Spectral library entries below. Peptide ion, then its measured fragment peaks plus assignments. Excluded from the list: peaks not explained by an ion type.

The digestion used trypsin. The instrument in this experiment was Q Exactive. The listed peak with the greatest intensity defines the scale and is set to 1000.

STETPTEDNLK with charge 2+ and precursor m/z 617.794
[86.0970,128] (immonium L/I); [102.0554,404] (immonium E); [129.1024,134] (y1-H2O+); [130.0863,47] (y1-NH3+); [147.1128,202] (y1+); [161.0921,660] (a2+); [171.0765,874] (b2-H2O+); [171.1127,46] (TP-CO internal); [181.0972,34] (TP-H2O internal); [189.0870,643] (b2+)
[199.1077,100] (TP internal); [203.1023,137] (TE-CO internal); [213.0870,295] (TE-H2O internal); [231.0975,230] (TE internal); [260.1964,28] (y2+); [300.1190,469] (b3-H2O+); [310.1396,37] (ETP-H2O internal); [318.1293,109] (b3+); [328.1506,28] (ETP internal); [332.1443,73] (TET internal)
[374.2397,171] (y3+); [401.1661,114] (b4-H2O+); [408.7079,89] (y7++); [419.1766,134] (b4+); [443.1768,87] (PTED internal); [489.2662,167] (y4+); [557.2191,84] (PTEDN internal); [670.3048,74] (PTEDNL internal); [719.3572,214] (y6+); [798.3999,25] (y7-H2O+)
[799.3846,22] (y7-NH3+); [816.4095,1000] (y7+); [917.4574,240] (y8+); [1028.4899,35] (y9-H2O+); [1046.4978,94] (y9+)
Certainty: secure, 99%

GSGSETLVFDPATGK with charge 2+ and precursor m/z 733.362
[102.0556,67] (immonium E); [120.0814,37] (immonium F); [129.1026,69] (y1-H2O+); [145.0610,133] (b2+); [147.1130,68] (y1+); [169.0975,30] (PA internal); [203.1030,38] (ET-CO internal); [204.1347,59] (y2+); [231.0977,56] (ET internal); [305.1823,243] (y3+)
[400.1462,47] (b5-H2O+); [455.2622,67] (y5-H2O+); [473.2724,1000] (y5+); [588.2987,67] (y6+); [614.2792,63] (b7-H2O+); [713.3505,41] (b8-H2O+); [735.3665,173] (y7+); [834.4380,327] (y8+); [947.5192,219] (y9+); [1048.5657,167] (y10+)
Certainty: secure, 99%

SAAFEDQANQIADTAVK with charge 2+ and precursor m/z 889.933
[129.1025,187] (y1-H2O+); [130.0864,153] (y1-NH3+); [131.0817,242] (a2+); [147.1128,354] (y1+); [159.0765,735] (b2+); [171.1128,78] (AV internal); [191.1180,287] (AF-CO internal); [212.1030,64] (b3-H2O+); [219.1129,264] (AF internal); [230.1136,1000] (b3+)
[243.1088,76] (NQ internal); [244.0929,110] (DQ internal); [246.1810,212] (y2+); [249.1233,134] (FE-CO internal); [270.1084,104] (ADT-H2O internal); [277.1184,342] (FE internal); [288.1187,68] (ADT internal); [314.1459,56] (QAN internal); [315.1295,96] (DQA internal); [317.2182,157] (y3+)
[348.1548,95] (AFE internal); [349.1868,179] (a4+); [355.1251,124] (EDQ-H2O internal); [359.1560,66] (ADTA internal); [373.1357,31] (EDQ internal); [377.1819,116] (b4+); [392.1451,160] (FED internal); [418.2658,364] (y4+); [427.2302,32] (ANQI internal); [463.1817,68] (AFED internal)
[488.2126,52] (b5-H2O+); [506.2242,87] (b5+); [533.2933,252] (y5+); [603.2411,76] (b6-H2O+); [604.3306,446] (y6+); [621.2505,59] (b6+); [717.4139,271] (y7+); [802.3364,31] (b8-H2O+); [828.4462,72] (y8-NH3+); [845.4722,142] (y8+)
[942.4893,32] (y9-NH3+); [959.5164,377] (y9+); [1030.5527,383] (y10+); [1141.5833,104] (y11-NH3+); [1158.6102,149] (y11+); [1273.6372,289] (y12+); [1384.6672,53] (y13-H2O+); [1402.6813,168] (y13+); [1403.6838,173] (y13+ isotope)
Certainty: secure, 99%